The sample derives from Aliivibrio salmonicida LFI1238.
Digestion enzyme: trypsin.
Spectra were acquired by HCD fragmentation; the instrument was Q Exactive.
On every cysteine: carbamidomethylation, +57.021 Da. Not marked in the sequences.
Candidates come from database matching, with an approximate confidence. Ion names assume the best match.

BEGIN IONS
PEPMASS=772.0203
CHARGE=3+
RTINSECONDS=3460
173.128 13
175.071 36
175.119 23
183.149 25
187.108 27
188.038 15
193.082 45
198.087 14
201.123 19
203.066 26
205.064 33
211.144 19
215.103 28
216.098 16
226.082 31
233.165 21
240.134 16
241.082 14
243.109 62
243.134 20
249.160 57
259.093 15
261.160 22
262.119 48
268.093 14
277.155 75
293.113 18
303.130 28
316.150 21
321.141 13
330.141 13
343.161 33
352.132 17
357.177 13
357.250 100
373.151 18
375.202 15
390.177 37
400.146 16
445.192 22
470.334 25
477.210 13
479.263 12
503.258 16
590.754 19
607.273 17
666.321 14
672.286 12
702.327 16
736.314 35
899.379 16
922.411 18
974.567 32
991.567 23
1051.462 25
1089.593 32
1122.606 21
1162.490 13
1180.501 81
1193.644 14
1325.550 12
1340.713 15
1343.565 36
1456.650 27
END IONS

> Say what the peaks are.
193.082 = y2 +SS | 321.141 = y3 +Q | 203.066 = b2 +SD | 316.150 = b3 +L | 445.192 = b4 +E | 702.327 = b6 +KE | 922.411 = b8 +GY | 1051.462 = b9 +E | 1180.501 = b10 +E | 590.754 = b10^2 | 1343.565 = b11 +Y | 672.286 = b11^2 | 1456.650 = b12 +L | 303.130 = y3-H2O | 1162.490 = b10-H2O | 1325.550 = b11-H2O | 175.071 = a2 | 330.141 = int. NQS | 375.202 = int. LFN | 390.177 = int. FNQ | 477.210 = int. FNQS | 503.258 = int. LFNQ

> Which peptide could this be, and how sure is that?
SDLEKEGYEEYLYLFNQSS
Assignment confidence: 99%
Probable co-eluting peptide: GM[Oxidation]FAMMNYLLPLK/2 at m/z 772.89, with 205.064 = b2 | 352.132 = b3 | 357.250 = y3 | 470.334 = y4 | 991.567 = y8 | 1122.606 = y9 | 1193.644 = y10 | 1340.713 = y11